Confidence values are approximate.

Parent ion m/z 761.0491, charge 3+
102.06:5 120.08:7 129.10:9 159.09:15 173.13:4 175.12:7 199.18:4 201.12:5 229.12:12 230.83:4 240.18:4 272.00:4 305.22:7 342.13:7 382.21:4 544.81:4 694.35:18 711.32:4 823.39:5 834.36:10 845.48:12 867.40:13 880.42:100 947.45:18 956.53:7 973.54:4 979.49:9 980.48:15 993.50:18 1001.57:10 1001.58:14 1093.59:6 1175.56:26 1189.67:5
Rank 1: LGFGSDQEILDLIGENEYLR
Est. probability: 90%
Error: -0.8 ppm; Bonds covered: 8 of 19; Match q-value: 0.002; Source protein: DNA-directed RNA polymerase subunit beta (rpoB, P37870); Protein positions: 199-218; Organism: Bacillus subtilis; Measured neutral mass: 2280.125 Da; Peptide ends: one end was not made by the enzyme
Ion assignments: y(1) (175.12), y(5) (694.35), y(6) (823.39), y(7) (880.42), y(8) (993.50), b(8) (834.36), b(9) (947.45), b(11) (1175.56), internal LD-CO (201.12), internal LD (229.12), immonium E (102.06), immonium F (120.08)

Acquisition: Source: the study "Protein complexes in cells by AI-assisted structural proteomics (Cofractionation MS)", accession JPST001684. The sample was taken from Bacillus subtilis subsp. subtilis str. 168. Enzyme: trypsin. For these measurements the instrument was Q Exactive.